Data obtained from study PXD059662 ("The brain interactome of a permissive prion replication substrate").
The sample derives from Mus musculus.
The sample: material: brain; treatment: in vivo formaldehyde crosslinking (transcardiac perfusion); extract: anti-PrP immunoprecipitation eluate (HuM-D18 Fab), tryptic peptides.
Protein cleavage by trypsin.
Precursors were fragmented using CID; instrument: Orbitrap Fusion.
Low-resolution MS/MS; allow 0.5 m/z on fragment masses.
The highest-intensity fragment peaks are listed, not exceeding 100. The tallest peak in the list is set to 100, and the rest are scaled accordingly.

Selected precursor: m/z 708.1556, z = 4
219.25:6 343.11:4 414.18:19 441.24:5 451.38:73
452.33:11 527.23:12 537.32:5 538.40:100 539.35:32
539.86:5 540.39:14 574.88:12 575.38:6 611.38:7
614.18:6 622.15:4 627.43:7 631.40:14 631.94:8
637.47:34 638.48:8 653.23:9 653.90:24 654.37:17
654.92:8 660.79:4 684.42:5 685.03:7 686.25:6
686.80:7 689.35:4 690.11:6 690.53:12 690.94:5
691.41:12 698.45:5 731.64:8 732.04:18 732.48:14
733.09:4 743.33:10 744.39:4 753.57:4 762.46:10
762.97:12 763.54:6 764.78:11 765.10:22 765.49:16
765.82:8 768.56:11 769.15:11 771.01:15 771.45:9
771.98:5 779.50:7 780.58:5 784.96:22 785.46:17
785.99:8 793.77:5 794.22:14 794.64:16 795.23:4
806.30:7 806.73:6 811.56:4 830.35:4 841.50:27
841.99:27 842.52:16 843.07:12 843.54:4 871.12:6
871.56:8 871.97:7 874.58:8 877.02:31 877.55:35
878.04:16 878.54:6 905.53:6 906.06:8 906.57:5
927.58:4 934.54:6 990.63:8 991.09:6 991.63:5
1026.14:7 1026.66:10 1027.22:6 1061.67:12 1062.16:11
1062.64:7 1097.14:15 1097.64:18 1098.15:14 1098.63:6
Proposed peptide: (ac)-GDQALSFLK(itraq8)DFLAGGIAAAVSK(itraq8), 99%
Modified residues: acetylation on the N-terminus, an iTRAQ 8-plex tag on K9 and an iTRAQ 8-plex tag on K22
Elemental formula: C115[13C]14H209N31[15N]2O37
Calculated monoisotopic mass: 2828.5898 Da
Error: +1.2 ppm
Matched intensity: 44%
Taxon: Mus musculus
Observed mass: 2828.593 Da
Order not fixed by the main ion series: G1-Q3, F7-L8, D10-F11, G14-I16
Peak annotations:
mz,ion
451.38,y1
538.40,y2
637.47,y3
779.50,y5
574.88,y10 2+
631.40,y11 2+
343.11,b3
414.18,b4
527.23,b5
614.18,b6
874.58,b8
653.90,b9 2+
784.96,b11 2+
841.50,b12 2+
877.02,b13 2+
990.63,b16 2+
1061.67,b18 2+
1097.14,b19 2+
691.41,y4-NH3
743.33,b7-H2O
690.53,y4-H2O or y15 3+
762.46,y13 2+ or y5-NH3
452.33,y1 13C
539.35,y2 13C
638.48,y3 13C